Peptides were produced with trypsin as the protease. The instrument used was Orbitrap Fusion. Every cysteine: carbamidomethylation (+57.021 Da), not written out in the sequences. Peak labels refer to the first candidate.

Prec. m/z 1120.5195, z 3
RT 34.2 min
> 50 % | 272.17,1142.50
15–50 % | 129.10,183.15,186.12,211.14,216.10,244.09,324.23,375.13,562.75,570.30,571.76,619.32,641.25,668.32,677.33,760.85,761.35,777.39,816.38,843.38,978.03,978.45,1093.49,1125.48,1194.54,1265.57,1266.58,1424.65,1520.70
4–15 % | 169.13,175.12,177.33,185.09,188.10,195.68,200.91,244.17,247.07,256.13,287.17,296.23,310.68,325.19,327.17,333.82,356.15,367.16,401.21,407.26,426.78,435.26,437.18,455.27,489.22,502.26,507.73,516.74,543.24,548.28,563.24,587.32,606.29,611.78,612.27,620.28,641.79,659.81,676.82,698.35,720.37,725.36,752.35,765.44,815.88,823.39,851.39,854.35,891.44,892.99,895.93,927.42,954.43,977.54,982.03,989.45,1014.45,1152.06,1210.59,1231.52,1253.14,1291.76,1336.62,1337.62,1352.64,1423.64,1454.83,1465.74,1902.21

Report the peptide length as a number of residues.
It contains 32 residues.

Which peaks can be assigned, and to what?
{"y1+": 175.12, "int PL-CO": 183.15, "int PS": 185.09, "int GK": 186.12, "a2+": 188.10, "int PL": 211.14, "b2+": 216.10, "int DQ": 244.09, "int MD": 247.07, "int PSA": 256.13, "y2+": 272.17, "int TGK": 287.17, "int PLI": 324.23, "int PSAA": 327.17, "b4-H2O+": 356.15, "int MDQ": 375.13, "y3+": 401.21, "int PLIM": 455.27, "b5+": 502.26, "b10++": 507.73, "int PSAATD": 543.24, "y4+": 548.28, "b11-H2O++": 562.75, "b11-NH3++": 563.24, "int PLIMD": 570.30, "b11++": 571.76, "y5+": 619.32, "b12++": 620.28, "int PEDGNQ": 641.25, "y13-H2O++": 659.81, "b13-NH3++": 668.32, "b13++": 676.82, "int PLIMDQ": 698.35, "y6+": 720.37, "y15++": 760.85, "y15++ iso1": 761.35, "y7+": 777.39, "y16-H2O++": 815.88, "b8+": 843.38, "y8+": 891.44, "y9+": 978.45, "b10+": 1014.45, "y10+": 1093.49, "b11-NH3+": 1125.48, "b11+": 1142.50, "y11+": 1194.54, "y12+": 1265.57, "y12+ iso1": 1266.58, "y13+": 1336.62, "y13+ iso1": 1337.62, "b13+": 1352.64, "y14+": 1423.64, "y14+ iso1": 1424.65, "b14+": 1465.74, "y15+": 1520.70}

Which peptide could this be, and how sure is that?
NTTGKPEDGNQPLIMDQPSAATDSNGTAFEPR (confidence 0.99)

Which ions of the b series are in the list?
b2, b5, b8, b10, b11, b12, b13 and b14.

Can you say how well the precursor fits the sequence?
The calculated m/z comes out at 1120.5197, for an error of -0.2 ppm.

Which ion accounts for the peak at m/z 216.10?
Peak at m/z 216.10, assigned b2+: the first 2 residues (NT), charge 1+.

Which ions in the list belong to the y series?
y1, y2, y3, y4, y5, y6, y7, y8, y9, y10, y11, y12, y13, y14 and y15.